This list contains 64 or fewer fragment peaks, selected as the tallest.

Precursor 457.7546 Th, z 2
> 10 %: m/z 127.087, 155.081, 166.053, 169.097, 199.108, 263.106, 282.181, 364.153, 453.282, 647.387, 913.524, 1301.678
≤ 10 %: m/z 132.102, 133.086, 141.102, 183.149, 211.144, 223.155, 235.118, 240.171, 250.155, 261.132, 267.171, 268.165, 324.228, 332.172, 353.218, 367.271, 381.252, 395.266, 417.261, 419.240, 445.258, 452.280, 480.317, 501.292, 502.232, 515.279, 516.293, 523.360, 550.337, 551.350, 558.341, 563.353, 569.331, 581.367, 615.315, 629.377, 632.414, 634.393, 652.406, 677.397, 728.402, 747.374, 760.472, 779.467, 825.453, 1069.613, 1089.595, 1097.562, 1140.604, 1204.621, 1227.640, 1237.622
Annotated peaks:
166.053	y1+ +M[Oxidation]
263.106	y2+ +P
364.153	y3+ +T
169.097	b2+ +AP
282.181	b3+ +I
395.266	b4+ +I
551.350	b6+ +GV
652.406	b7+ +T
199.108	y2-CH4SO+
502.232	y5-H2O+
569.331	y6-CH4SO+
615.315	y6-H2O+
728.402	y7-H2O+
779.467	y8-CH4SO+
825.453	y8-H2O+
634.393	b7-H2O+
141.102	a2+
367.271	a4+
523.360	a6+
324.228	internal PII
381.252	internal PIIG
480.317	internal PIIGV
581.367	internal PIIGVT
Leading candidate: APIIGVTPM[Oxidation], 99%
Modifications: oxidation on M9
Formula: C41H71N9O12S
Theoretical neutral mass: 913.4943 Da
Error: +0.4 ppm
Bonds covered: 6 of 8
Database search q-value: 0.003
Neutral mass: 913.495 Da

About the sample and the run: The sample under study is from Homo sapiens. Sample details: strain: C1R.B*07:02; material: B-lymphoblastoid cells; genotype: transfected with HLA-B*07:02; treatment: uninfected; extract: HLA class I peptides immunopurified with W6/32 antibody; fraction: pool 9. The samples were not digested with a protease. Measured on Q Exactive.